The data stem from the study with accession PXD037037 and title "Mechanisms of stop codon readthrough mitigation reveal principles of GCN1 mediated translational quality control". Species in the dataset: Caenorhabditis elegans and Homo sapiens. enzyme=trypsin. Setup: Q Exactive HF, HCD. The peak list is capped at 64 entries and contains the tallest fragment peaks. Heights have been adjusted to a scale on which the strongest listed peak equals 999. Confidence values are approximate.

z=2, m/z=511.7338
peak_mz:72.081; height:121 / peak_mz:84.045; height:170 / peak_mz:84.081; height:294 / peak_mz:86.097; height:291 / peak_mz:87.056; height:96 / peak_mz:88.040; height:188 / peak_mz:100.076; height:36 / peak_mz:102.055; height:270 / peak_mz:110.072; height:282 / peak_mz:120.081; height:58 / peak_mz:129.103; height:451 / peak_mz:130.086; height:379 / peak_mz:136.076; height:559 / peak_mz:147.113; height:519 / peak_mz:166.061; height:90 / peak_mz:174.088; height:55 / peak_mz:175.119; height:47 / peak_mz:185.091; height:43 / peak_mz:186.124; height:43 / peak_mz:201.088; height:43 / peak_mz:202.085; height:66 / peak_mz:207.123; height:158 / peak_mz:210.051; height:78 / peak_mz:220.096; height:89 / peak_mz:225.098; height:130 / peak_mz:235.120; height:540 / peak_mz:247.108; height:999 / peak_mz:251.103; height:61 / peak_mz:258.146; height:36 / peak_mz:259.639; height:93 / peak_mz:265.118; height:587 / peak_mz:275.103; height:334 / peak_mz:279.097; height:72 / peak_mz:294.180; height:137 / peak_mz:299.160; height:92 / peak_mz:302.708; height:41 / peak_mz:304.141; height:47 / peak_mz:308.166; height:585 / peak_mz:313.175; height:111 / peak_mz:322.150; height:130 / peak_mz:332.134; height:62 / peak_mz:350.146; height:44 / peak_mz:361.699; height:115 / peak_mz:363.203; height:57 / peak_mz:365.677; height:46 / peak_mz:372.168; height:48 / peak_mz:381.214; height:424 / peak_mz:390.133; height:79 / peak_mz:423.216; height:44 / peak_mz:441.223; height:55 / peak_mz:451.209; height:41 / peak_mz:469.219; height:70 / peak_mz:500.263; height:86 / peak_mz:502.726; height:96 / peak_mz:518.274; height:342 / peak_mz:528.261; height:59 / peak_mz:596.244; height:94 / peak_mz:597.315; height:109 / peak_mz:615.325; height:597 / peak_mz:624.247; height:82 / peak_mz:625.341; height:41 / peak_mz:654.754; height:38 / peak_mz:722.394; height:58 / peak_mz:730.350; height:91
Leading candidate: EYDPHSFK (99%)
Mods: none | Calculated monoisotopic mass: 1021.4505 Da | Precursor error: +2.5 ppm | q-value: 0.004 | Protein match: NADH dehydrogenase [ubiquinone] 1 beta subcomplex subunit 4 (nuo-6, Q23098) | Position in protein: 72-79 | Species: Caenorhabditis elegans | Measured neutral mass: 1021.453 Da | Residues the ladder does not order: E1-Y2
Peak assignments:
- immonium E-H2O, 84.045
- immonium K-NH3, 84.081
- immonium D, 88.040
- a1, 102.055
- immonium H, 110.072
- immonium F, 120.081
- y1-H2O, 129.103
- y1-NH3, 130.086
- immonium Y, 136.076
- y1, 147.113
- int. PH-CO, 207.123
- int. HS, 225.098
- int. PH, 235.120
- int. YD-CO, 251.103
- y4++, 259.639
- a2, 265.118
- b2-H2O, 275.103
- int. YD, 279.097
- y2, 294.180
- y5-H2O++, 299.160
- int. PHS-H2O, 304.141
- y5++, 308.166
- int. PHS, 322.150
- int. DPH, 350.146
- y3-H2O, 363.203
- y6++, 365.677
- int. HSF, 372.168
- y3, 381.214
- b3-H2O, 390.133
- int. PHSF, 469.219
- y4-H2O, 500.263
- p-H2O++, 502.726
- y4, 518.274
- y5-H2O, 597.315
- y5, 615.325
- b5-H2O, 624.247
- y6, 730.350